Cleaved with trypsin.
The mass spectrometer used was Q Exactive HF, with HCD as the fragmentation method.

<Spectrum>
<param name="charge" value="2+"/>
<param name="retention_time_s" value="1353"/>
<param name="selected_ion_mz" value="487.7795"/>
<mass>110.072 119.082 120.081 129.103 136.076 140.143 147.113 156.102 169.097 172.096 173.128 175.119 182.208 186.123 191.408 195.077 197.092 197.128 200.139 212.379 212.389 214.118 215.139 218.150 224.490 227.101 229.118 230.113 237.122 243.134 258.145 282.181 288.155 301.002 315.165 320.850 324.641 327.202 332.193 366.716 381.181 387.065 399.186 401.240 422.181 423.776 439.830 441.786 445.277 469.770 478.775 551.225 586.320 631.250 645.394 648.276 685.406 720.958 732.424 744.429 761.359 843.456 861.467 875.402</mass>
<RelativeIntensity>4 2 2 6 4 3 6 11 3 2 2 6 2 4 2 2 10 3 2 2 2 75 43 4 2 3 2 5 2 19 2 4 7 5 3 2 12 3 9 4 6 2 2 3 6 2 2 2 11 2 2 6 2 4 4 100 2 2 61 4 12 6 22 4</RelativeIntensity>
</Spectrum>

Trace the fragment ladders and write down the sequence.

The precursor ion (m/z 487.7795, charge 2+) has a neutral mass of 973.544 Da.

Reading from the C-terminal end, the y series starts at water plus a proton (19.018):
y1 147.113: +128.095 = K
y2 218.150: +71.037 = A
y3 332.193: +114.043 = N
y4 445.277: +113.084 = L/I
y? 645.394: +200.117 = maybe L/I + S, or T + V; order not shown
y? 732.424: +87.030 = S
y? 861.467: +129.043 = E
Remaining mass between the last y ion and MH+: 113.08 = L/I

From these steps alone: LES<200.117>LNAK. Any L could be I.

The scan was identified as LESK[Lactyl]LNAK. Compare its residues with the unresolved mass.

200.117: K[Lactyl], 200.116 by calculation
Calculated mass 973.544 Da; observed 973.544 Da.

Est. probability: 0.90
Peaks accounted for:
732.424: y6
215.139: a2
861.467: y7
243.134: b2
445.277: y4
332.193: y3
129.103: y1-H2O
843.456: y7-H2O
147.113: y1
218.150: y2
366.716: y6 2+
645.394: y5
315.165: y3-NH3
401.240: int SK[Lactyl]L
200.139: y2-H2O
478.775: precursor-H2O 2+